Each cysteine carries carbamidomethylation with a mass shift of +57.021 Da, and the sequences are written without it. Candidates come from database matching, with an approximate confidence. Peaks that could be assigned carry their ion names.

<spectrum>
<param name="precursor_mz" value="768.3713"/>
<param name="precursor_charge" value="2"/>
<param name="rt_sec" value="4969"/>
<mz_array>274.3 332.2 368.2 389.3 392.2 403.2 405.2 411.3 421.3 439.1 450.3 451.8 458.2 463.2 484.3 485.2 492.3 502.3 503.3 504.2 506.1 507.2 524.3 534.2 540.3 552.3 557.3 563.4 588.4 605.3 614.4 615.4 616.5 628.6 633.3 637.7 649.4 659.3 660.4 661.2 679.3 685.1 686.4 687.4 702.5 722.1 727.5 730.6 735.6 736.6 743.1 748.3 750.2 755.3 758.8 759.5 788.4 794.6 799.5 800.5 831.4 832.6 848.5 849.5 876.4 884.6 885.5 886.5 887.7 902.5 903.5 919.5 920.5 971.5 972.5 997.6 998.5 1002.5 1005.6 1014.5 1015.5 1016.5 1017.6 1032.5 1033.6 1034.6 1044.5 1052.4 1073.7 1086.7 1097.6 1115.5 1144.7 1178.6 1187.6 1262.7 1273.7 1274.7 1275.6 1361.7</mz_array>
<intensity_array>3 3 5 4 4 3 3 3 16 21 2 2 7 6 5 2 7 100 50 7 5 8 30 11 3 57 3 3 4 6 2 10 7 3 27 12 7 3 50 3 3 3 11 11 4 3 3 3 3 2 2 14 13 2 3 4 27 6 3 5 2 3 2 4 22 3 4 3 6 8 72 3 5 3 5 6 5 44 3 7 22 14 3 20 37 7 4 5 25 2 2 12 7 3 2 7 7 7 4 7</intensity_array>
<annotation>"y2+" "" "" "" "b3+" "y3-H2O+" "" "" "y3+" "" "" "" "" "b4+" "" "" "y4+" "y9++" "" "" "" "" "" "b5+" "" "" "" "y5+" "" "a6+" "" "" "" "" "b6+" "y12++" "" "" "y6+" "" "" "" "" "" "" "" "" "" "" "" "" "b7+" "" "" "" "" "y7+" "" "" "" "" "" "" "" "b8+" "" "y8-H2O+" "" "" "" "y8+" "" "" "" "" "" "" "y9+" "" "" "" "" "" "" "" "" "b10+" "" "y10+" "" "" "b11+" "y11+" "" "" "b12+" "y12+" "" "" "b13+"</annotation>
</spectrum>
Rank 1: MMEAAVDQPAAFVR (confident)
Mods: none; Monoisotopic mass: 1534.7272 Da; Intensity explained: 48%; Bond coverage: 12 of 13; Source protein: Surfactin synthase subunit 2 (srfAB, Q04747); Location: 424-437; Species: Bacillus subtilis; Order taken from the database: none

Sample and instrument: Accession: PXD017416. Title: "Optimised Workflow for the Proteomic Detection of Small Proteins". The specimen is from Bacillus subtilis subsp. subtilis str. 168. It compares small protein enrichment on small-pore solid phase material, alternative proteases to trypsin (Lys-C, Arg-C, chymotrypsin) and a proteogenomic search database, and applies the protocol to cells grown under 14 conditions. Conditions of this sample: strain: 168 trp+; material: cells; extract: trypsin digest; method: LTQ Orbitrap Elite, CID. Cleaved with trypsin. The method of fragmentation was CID. Low-resolution MS/MS; allow 0.5 m/z on fragment masses.